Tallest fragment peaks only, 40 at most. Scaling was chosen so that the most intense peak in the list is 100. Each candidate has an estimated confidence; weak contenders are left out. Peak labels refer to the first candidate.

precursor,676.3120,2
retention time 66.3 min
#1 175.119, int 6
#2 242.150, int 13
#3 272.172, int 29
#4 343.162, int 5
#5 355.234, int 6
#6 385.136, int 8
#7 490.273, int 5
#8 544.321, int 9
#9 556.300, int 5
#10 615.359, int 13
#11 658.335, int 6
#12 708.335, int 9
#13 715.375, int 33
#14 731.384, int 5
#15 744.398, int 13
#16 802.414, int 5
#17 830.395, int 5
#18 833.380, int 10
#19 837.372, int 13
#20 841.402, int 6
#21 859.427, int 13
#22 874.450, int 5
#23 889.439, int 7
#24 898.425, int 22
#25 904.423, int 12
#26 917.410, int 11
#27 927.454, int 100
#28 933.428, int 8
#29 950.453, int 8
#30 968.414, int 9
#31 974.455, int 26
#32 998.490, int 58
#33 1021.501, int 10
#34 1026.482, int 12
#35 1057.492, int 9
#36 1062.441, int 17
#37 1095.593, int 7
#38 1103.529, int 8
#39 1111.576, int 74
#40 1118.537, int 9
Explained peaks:
- 175.119: y1
- 272.172: y2
- 708.335: y6
- 837.372: y7
- 950.453: y8
- 1021.501: y9
- 933.428: y8-NH3
- 385.136: b4-NH3
- 1062.441: b10-H2O
Top candidate: QSDALESFSDPR - 99%
Chemical formula: C56H86N16O23; Precursor mass error: +3.2 ppm; Matched intensity: 17%; Backbone bonds with an ion: 6 of 11; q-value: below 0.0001; Species: Toxoplasma gondii; Residues the ladder does not order: Q1-D3, S7-D10
Further peaks fit a co-eluting peptide: IQIAPDSGGLPER (2+, m/z 676.86): b2 242.150, b3 355.234, y7 715.375, y9 927.454, y10 998.490, y11 1111.576

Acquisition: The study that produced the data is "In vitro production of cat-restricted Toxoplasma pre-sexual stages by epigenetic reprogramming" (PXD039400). Species listed for the study: Homo sapiens and Toxoplasma gondii RH. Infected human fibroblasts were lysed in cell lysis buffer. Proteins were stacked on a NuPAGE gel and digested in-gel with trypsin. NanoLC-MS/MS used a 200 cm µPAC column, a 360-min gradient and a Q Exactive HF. Sample conditions: strain: RH AP2XII-1 mAID / AP2XI-2 mAID; material: infected human foreskin fibroblast cells; genotype: AP2XII-1 and AP2XI-2 conditional double knockdown (auxin-inducible degron); treatment: indole-3-acetic acid (AP2 depletion); time: 48 h; medium: DMEM with 10% fetal bovine serum. The peptides come from proteins digested with trypsin. Tandem mass spectra were obtained on Q Exactive HF.